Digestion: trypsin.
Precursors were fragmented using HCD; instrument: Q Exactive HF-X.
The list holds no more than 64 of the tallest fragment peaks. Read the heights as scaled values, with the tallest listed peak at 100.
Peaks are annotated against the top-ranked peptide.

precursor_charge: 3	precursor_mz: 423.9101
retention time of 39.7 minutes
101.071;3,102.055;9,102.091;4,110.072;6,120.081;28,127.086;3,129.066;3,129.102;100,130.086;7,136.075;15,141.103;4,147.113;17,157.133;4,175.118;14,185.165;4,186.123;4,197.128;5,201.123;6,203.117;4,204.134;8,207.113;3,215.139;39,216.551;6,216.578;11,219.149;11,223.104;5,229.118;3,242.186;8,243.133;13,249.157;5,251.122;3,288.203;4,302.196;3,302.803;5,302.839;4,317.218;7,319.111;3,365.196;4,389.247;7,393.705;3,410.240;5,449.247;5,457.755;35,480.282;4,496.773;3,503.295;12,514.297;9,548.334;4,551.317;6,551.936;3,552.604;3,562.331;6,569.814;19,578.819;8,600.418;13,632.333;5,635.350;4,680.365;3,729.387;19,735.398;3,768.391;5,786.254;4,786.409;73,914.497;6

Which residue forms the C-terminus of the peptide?
Residue: arginine (R).

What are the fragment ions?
{"175.118": "y1 +R", "288.203": "y2 +L", "389.247": "y3 +T", "503.295": "y4 +N", "632.333": "y5 +E", "729.387": "y6 +P", "365.196": "y6++", "786.409": "y7 +G", "393.705": "y7++", "914.497": "y8 +K", "457.755": "y8++", "514.297": "y9++ +L", "578.819": "y10++ +E", "243.133": "b2 +IE", "186.123": "y3-H2O++", "768.391": "y7-H2O", "449.247": "y8-NH3++", "569.814": "y10-H2O++", "215.139": "a2", "242.186": "int(LK)", "102.055": "imm(E)"}

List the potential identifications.
IELKGPENTLR
Conf.: confident
Alternative assignments: none in contention

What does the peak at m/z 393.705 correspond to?
m/z 393.705 is due to y7++, that is, the last 7 residues (GPENTLR), charge 2+.

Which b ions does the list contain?
b2.

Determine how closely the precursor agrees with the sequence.
Error -0.3 ppm vs. calculated m/z 423.9102.